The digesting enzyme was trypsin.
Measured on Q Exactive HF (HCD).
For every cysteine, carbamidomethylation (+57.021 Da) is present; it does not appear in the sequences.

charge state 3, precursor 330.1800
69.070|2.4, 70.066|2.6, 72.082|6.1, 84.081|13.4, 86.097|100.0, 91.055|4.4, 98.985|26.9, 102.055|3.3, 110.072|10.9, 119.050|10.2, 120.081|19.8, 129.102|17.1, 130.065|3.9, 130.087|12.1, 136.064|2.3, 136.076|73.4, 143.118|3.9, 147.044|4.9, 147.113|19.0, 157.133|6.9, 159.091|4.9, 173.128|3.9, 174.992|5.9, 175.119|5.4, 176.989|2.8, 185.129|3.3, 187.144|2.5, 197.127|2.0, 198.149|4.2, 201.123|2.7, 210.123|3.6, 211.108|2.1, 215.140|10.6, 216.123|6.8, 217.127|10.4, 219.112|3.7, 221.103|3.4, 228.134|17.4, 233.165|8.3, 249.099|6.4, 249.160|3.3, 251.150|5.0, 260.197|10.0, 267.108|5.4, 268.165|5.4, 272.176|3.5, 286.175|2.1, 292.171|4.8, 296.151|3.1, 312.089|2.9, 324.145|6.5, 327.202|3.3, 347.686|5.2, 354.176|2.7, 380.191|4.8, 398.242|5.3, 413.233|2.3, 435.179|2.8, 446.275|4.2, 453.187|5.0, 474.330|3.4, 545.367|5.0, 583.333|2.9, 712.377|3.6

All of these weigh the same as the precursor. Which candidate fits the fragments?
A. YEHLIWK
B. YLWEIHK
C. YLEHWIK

C, which is YLEHWIK.

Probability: 99%
Fragment matches:
84.081	immonium K-NH3
86.097	immonium L/I
102.055	immonium E
110.072	immonium H
129.102	y(1)-H2O
130.087	y(1)-NH3
136.076	immonium Y
147.113	y(1)
159.091	immonium W
249.099	internal EH-H2O
249.160	a(2)
260.197	y(2)
267.108	internal EH
292.171	y(4)++
296.151	internal HW-CO
324.145	internal HW
347.686	y(5)-H2O++
380.191	internal LEH
413.233	y(6)++
435.179	internal EHW-H2O
446.275	y(3)
453.187	internal EHW
583.333	y(4)
712.377	y(5)